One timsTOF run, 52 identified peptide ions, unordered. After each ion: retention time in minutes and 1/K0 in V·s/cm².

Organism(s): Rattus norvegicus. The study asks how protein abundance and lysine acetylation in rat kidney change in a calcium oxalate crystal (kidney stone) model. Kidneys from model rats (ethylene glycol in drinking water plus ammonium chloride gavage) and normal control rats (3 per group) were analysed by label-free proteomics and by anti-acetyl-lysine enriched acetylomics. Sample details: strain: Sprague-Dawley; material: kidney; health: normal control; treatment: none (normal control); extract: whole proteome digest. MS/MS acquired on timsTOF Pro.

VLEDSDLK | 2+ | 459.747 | 16.7 min | 0.838
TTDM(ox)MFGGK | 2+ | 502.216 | 17.8 min | 0.833
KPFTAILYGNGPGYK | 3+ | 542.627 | 47.8 min | 0.782
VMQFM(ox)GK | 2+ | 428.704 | 22.2 min | 0.765
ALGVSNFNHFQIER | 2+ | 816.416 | 50.3 min | 1.110
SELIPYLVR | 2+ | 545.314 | 64.4 min | 0.891
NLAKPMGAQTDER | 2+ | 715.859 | 10.4 min | 1.021
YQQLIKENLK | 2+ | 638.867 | 23.7 min | 0.974
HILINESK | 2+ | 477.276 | 11.6 min | 0.867
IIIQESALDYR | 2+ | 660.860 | 49.0 min | 0.975
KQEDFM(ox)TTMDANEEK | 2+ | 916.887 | 17.3 min | 1.113
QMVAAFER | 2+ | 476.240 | 28.1 min | 0.844
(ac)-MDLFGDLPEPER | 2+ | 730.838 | 82.0 min | 1.024
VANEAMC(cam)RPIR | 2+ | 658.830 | 13.1 min | 0.975
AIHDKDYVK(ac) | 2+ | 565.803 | 7.6 min | 0.943
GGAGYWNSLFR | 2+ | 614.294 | 64.8 min | 0.921
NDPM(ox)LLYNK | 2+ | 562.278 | 26.1 min | 0.889
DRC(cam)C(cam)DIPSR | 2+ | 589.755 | 8.8 min | 0.902
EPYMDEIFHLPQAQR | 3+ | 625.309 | 69.0 min | 0.862
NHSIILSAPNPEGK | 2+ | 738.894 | 30.1 min | 1.050
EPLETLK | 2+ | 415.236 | 20.9 min | 0.835
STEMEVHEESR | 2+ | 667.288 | 8.4 min | 0.982
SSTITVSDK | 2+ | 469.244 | 10.8 min | 0.826
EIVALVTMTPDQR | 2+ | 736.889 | 59.6 min | 1.027
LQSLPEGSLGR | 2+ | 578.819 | 32.0 min | 0.888
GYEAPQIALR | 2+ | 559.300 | 40.9 min | 0.893
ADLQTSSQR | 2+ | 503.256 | 7.7 min | 0.860
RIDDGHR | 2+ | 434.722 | 4.4 min | 0.801
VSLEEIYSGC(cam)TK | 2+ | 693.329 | 47.3 min | 0.993
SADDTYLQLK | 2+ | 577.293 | 36.0 min | 0.923
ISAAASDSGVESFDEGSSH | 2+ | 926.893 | 30.5 min | 1.081
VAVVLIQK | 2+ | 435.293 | 36.6 min | 0.800
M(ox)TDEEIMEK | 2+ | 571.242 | 14.5 min | 0.902
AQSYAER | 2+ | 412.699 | 6.7 min | 0.777
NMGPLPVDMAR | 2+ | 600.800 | 51.7 min | 0.918
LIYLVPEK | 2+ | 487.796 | 49.3 min | 0.846
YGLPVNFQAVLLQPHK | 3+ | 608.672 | 77.9 min | 0.928
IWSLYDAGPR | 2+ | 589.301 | 54.6 min | 0.913
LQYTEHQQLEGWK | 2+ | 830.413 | 31.2 min | 1.085
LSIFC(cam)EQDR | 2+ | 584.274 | 40.6 min | 0.927
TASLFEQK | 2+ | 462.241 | 23.5 min | 0.824
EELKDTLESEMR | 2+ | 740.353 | 35.4 min | 1.024
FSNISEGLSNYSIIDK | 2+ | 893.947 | 70.3 min | 1.174
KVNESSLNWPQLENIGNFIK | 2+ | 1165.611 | 78.7 min | 1.324
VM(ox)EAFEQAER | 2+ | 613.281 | 17.3 min | 0.939
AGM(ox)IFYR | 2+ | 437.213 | 24.2 min | 0.780
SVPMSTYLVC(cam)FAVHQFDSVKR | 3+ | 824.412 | 81.5 min | 1.042
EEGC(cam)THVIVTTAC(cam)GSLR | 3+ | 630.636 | 31.5 min | 0.881
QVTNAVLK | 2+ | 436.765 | 15.8 min | 0.835
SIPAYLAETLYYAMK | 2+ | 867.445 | 81.9 min | 1.121
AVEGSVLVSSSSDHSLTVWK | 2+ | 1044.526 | 51.7 min | 1.324
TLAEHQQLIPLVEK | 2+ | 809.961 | 47.7 min | 1.111